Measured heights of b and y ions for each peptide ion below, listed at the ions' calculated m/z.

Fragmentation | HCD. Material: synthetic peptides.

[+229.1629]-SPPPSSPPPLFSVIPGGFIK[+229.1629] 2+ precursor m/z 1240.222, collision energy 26
• mass:317.202; h:90; ion:b1
• mass:376.276; h:60; ion:y1
• mass:489.360; h:20; ion:y2
• mass:636.428; h:10; ion:y3
• mass:695.393; h:30; ion:b5
• mass:782.425; h:250; ion:b6
• mass:847.524; h:320; ion:y6
• mass:849.513; h:100; ion:y14++
• mass:960.608; h:40; ion:y7
• mass:985.072; h:10; ion:y17++
• mass:1033.598; h:40; ion:y18++
• mass:1082.124; h:999; ion:y19++
• mass:1146.708; h:20; ion:y9
• mass:1600.966; h:10; ion:y13
• mass:1632.920; h:40; ion:b14
• mass:1698.019; h:50; ion:y14

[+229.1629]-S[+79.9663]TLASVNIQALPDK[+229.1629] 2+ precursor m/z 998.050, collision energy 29
• mass:376.276; h:589; ion:y1
• mass:397.169; h:130; ion:b1
• mass:491.303; h:20; ion:y2
• mass:498.216; h:20; ion:b2
• mass:588.355; h:999; ion:y3
• mass:611.300; h:90; ion:b3
• mass:682.337; h:160; ion:b4
• mass:701.440; h:170; ion:y4
• mass:769.369; h:20; ion:b5
• mass:772.477; h:130; ion:y5
• mass:868.438; h:20; ion:b6
• mass:900.535; h:110; ion:y6
• mass:982.481; h:60; ion:b7
• mass:1013.619; h:50; ion:y7
• mass:1095.565; h:50; ion:b8
• mass:1127.662; h:100; ion:y8
• mass:1223.623; h:40; ion:b9
• mass:1226.731; h:30; ion:y9
• mass:1294.661; h:50; ion:b10
• mass:1313.763; h:70; ion:y10
• mass:1384.800; h:50; ion:y11
• mass:1407.745; h:90; ion:b11
• mass:1497.884; h:20; ion:y12
• mass:1598.932; h:20; ion:y13
• mass:1619.824; h:20; ion:b13

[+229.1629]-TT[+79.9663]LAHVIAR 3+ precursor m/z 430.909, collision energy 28
• mass:175.119; h:120; ion:y1
• mass:229.658; h:20; ion:y4++
• mass:246.156; h:80; ion:y2
• mass:298.187; h:789; ion:y5++
• mass:331.218; h:40; ion:b1
• mass:333.706; h:110; ion:y6++
• mass:359.240; h:709; ion:y3
• mass:390.248; h:50; ion:y7++
• mass:417.210; h:130; ion:b5++
• mass:458.309; h:999; ion:y4
• mass:466.744; h:20; ion:b6++
• mass:512.232; h:40; ion:b2
• mass:595.367; h:210; ion:y5
• mass:625.316; h:40; ion:b3
• mass:666.405; h:50; ion:y6
• mass:696.353; h:100; ion:b4

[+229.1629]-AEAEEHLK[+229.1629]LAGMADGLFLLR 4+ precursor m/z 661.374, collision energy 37
• mass:175.119; h:190; ion:y1
• mass:288.203; h:60; ion:y2
• mass:401.287; h:90; ion:y3
• mass:430.250; h:120; ion:b2
• mass:448.719; h:859; ion:b6++
• mass:456.263; h:999; ion:b8+++
• mass:493.957; h:559; ion:b9+++
• mass:501.287; h:120; ion:b3
• mass:505.261; h:170; ion:b7++
• mass:517.636; h:270; ion:b10+++
• mass:536.643; h:360; ion:b11+++
• mass:548.355; h:240; ion:y4
• mass:580.324; h:90; ion:b12+++
• mass:604.003; h:40; ion:b13+++
• mass:628.708; h:60; ion:y15+++
• mass:630.330; h:400; ion:b4
• mass:642.345; h:90; ion:b14+++
• mass:683.890; h:110; ion:b8++
• mass:699.047; h:50; ion:b16+++
• mass:718.461; h:440; ion:y6
• mass:740.432; h:50; ion:b9++
• mass:759.372; h:729; ion:b5
• mass:775.951; h:80; ion:b10++
• mass:804.461; h:90; ion:b11++
• mass:817.487; h:340; ion:y13++
• mass:833.488; h:190; ion:y7
• mass:874.029; h:220; ion:y14++
• mass:896.431; h:50; ion:b6
• mass:904.525; h:180; ion:y8
• mass:1035.566; h:60; ion:y9
• mass:1092.587; h:250; ion:y10
• mass:1163.624; h:140; ion:y11
• mass:1276.708; h:60; ion:y12

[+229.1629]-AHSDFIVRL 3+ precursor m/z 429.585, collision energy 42
• mass:132.102; h:20; ion:y1
• mass:219.637; h:490; ion:b2++
• mass:263.153; h:120; ion:b3++
• mass:288.203; h:90; ion:y2
• mass:301.207; h:999; ion:b1
• mass:320.666; h:320; ion:b4++
• mass:387.271; h:579; ion:y3
• mass:394.200; h:20; ion:b5++
• mass:438.266; h:360; ion:b2
• mass:500.355; h:240; ion:y4
• mass:525.298; h:30; ion:b3
• mass:640.325; h:170; ion:b4
• mass:647.424; h:180; ion:y5
• mass:762.451; h:50; ion:y6
• mass:787.394; h:20; ion:b5
• mass:849.483; h:40; ion:y7

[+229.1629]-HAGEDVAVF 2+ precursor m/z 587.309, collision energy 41
• mass:166.086; h:60; ion:y1
• mass:265.155; h:20; ion:y2
• mass:312.669; h:100; ion:b4++
• mass:367.229; h:150; ion:b1
• mass:370.182; h:999; ion:b5++
• mass:419.716; h:30; ion:b6++
• mass:438.266; h:90; ion:b2
• mass:455.235; h:10; ion:b7++
• mass:495.288; h:50; ion:b3
• mass:624.330; h:90; ion:b4
• mass:739.357; h:749; ion:b5
• mass:838.426; h:160; ion:b6
• mass:909.463; h:90; ion:b7

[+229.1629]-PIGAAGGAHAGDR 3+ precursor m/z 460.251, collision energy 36
• mass:175.119; h:390; ion:y1
• mass:278.135; h:769; ion:y5++
• mass:290.146; h:10; ion:y2
• mass:313.654; h:90; ion:y6++
• mass:327.223; h:10; ion:b1
• mass:342.165; h:130; ion:y7++
• mass:347.167; h:340; ion:y3
• mass:370.675; h:210; ion:y8++
• mass:406.194; h:130; ion:y9++
• mass:418.204; h:999; ion:y4
• mass:440.307; h:130; ion:b2
• mass:441.712; h:20; ion:y10++
• mass:470.223; h:30; ion:y11++
• mass:481.274; h:110; ion:b9++
• mass:497.328; h:470; ion:b3
• mass:516.793; h:30; ion:b10++
• mass:555.263; h:390; ion:y5
• mass:568.366; h:689; ion:b4
• mass:602.817; h:50; ion:b12++
• mass:626.300; h:90; ion:y6
• mass:639.403; h:160; ion:b5
• mass:683.322; h:130; ion:y7
• mass:696.424; h:130; ion:b6
• mass:740.343; h:280; ion:y8
• mass:753.446; h:480; ion:b7
• mass:811.381; h:110; ion:y9
• mass:824.483; h:370; ion:b8
• mass:882.418; h:20; ion:y10
• mass:939.439; h:90; ion:y11
• mass:1052.523; h:30; ion:y12

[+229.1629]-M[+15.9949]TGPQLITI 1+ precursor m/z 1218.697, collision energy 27
• mass:377.206; h:170; ion:b1
• mass:478.253; h:190; ion:b2
• mass:535.275; h:180; ion:b3
• mass:632.328; h:10; ion:b4
• mass:684.429; h:80; ion:y6
• mass:741.451; h:30; ion:y7
• mass:760.386; h:240; ion:b5
• mass:842.498; h:90; ion:y8
• mass:873.470; h:609; ion:b6
• mass:986.554; h:999; ion:b7
• mass:1087.602; h:360; ion:b8

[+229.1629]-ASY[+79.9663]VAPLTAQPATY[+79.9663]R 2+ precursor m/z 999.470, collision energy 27
• mass:175.119; h:140; ion:y1
• mass:301.207; h:340; ion:b1
• mass:388.239; h:100; ion:b2
• mass:418.149; h:100; ion:y2
• mass:519.196; h:100; ion:y3
• mass:590.233; h:40; ion:y4
• mass:631.269; h:130; ion:b3
• mass:687.286; h:999; ion:y5
• mass:730.337; h:370; ion:b4
• mass:801.375; h:979; ion:b5
• mass:815.345; h:70; ion:y6
• mass:886.382; h:150; ion:y7
• mass:898.427; h:30; ion:b6
• mass:987.430; h:260; ion:y8
• mass:1011.511; h:250; ion:b7
• mass:1100.514; h:20; ion:y9
• mass:1112.559; h:70; ion:b8
• mass:1183.596; h:110; ion:b9
• mass:1197.566; h:649; ion:y10
• mass:1268.604; h:250; ion:y11
• mass:1311.655; h:490; ion:b10
• mass:1367.672; h:70; ion:y12
• mass:1479.745; h:40; ion:b12
• mass:1610.702; h:20; ion:y13
• mass:1697.734; h:110; ion:y14

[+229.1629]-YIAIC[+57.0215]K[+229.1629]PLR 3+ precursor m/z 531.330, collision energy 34
• mass:175.119; h:579; ion:y1
• mass:371.760; h:50; ion:y4++
• mass:385.256; h:170; ion:y3
• mass:393.234; h:230; ion:b1
• mass:451.776; h:60; ion:y5++
• mass:506.318; h:220; ion:b2
• mass:508.318; h:420; ion:y6++
• mass:543.836; h:270; ion:y7++
• mass:577.355; h:380; ion:b3
• mass:600.378; h:340; ion:y8++
• mass:604.367; h:999; ion:b6++
• mass:652.894; h:50; ion:b7++
• mass:690.439; h:150; ion:b4
• mass:709.436; h:509; ion:b8++
• mass:850.469; h:40; ion:b5
• mass:902.544; h:50; ion:y5
• mass:1015.628; h:40; ion:y6
• mass:1086.666; h:50; ion:y7

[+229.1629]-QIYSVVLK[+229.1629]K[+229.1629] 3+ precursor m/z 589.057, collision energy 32
• mass:358.229; h:669; ion:b1
• mass:367.270; h:140; ion:y2++
• mass:376.276; h:280; ion:y1
• mass:423.812; h:260; ion:y3++
• mass:471.313; h:360; ion:b2
• mass:473.347; h:270; ion:y4++
• mass:522.881; h:100; ion:y5++
• mass:566.397; h:310; ion:y6++
• mass:634.376; h:100; ion:b3
• mass:647.929; h:759; ion:y7++
• mass:695.447; h:210; ion:b8++
• mass:704.471; h:999; ion:y8++
• mass:721.408; h:140; ion:b4
• mass:733.534; h:170; ion:y2
• mass:820.477; h:200; ion:b5
• mass:846.618; h:180; ion:y3
• mass:919.545; h:80; ion:b6
• mass:945.686; h:110; ion:y4

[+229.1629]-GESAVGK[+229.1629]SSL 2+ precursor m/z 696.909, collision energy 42
• mass:132.102; h:10; ion:y1
• mass:219.134; h:10; ion:y2
• mass:287.192; h:310; ion:b1
• mass:416.234; h:599; ion:b2
• mass:503.266; h:529; ion:b3
• mass:544.329; h:250; ion:b7++
• mass:574.303; h:999; ion:b4
• mass:587.845; h:150; ion:b8++
• mass:631.361; h:130; ion:b9++
• mass:663.424; h:160; ion:y4
• mass:673.372; h:589; ion:b5
• mass:720.445; h:559; ion:y5
• mass:730.393; h:230; ion:b6
• mass:819.514; h:230; ion:y6
• mass:890.551; h:110; ion:y7
• mass:977.583; h:150; ion:y8
• mass:1106.625; h:70; ion:y9